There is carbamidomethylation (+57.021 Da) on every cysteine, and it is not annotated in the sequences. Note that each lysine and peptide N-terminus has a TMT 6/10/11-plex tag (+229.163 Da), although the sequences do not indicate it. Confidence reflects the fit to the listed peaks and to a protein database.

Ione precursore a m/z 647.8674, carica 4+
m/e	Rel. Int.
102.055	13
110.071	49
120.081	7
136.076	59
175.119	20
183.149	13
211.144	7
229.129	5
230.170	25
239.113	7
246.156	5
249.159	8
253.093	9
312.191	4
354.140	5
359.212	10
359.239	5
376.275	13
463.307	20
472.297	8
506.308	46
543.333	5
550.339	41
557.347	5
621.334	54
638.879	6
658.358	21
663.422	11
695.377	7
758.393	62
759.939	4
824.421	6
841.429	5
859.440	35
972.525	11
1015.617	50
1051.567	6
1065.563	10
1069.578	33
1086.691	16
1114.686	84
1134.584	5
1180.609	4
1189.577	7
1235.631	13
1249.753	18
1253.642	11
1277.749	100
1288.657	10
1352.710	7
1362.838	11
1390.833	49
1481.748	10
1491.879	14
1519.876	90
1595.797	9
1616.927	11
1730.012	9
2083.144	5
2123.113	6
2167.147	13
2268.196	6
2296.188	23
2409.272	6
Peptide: EIADKVYIEPLTHDFIAR - secure, 99%
Mods: only the fixed ones
Monoisotopic mass: 2587.4416 Da
Matched intensity: 80%
Backbone bonds with an ion: 17 of 17
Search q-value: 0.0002
Source protein: Carbamoyl phosphate synthase large chain (carB, P63739)
Residues: 59-76
Species: Staphylococcus aureus
Neutral mass: 2587.440 Da
Residues whose order the peaks leave open: none
Assigned peaks: 175.119 (y1); 246.156 (y2); 359.239 (y3); 506.308 (y4); 621.334 (y5); 758.393 (y6); 859.440 (y7); 972.525 (y8); 1069.578 (y9); 359.212 (b1); 472.297 (b2); 543.333 (b3); 658.358 (b4); 1015.617 (b5); 1114.686 (b6); 1277.749 (b7); 1390.833 (b8); 1519.876 (b9); 1616.927 (b10); 1730.012 (b11); 2083.144 (b14); 229.129 (y2-NH3); 841.429 (y7-H2O); 1051.567 (y9-H2O); 1180.609 (y10-H2O); 1086.691 (a6); 1249.753 (a7); 1362.838 (a8); 1491.879 (a9); 183.149 (internal PL-CO); 211.144 (internal PL); 239.113 (internal TH); 253.093 (internal HD); 312.191 (internal PLT); 354.140 (internal THD); 102.055 (immonium E); 110.071 (immonium H); 120.081 (immonium F); 136.076 (immonium Y); 230.170 (cleaved tag)

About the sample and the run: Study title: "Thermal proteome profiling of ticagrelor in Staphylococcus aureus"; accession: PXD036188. Species sampled: Staphylococcus aureus. enzyme=trypsin. Which instrument? Q Exactive.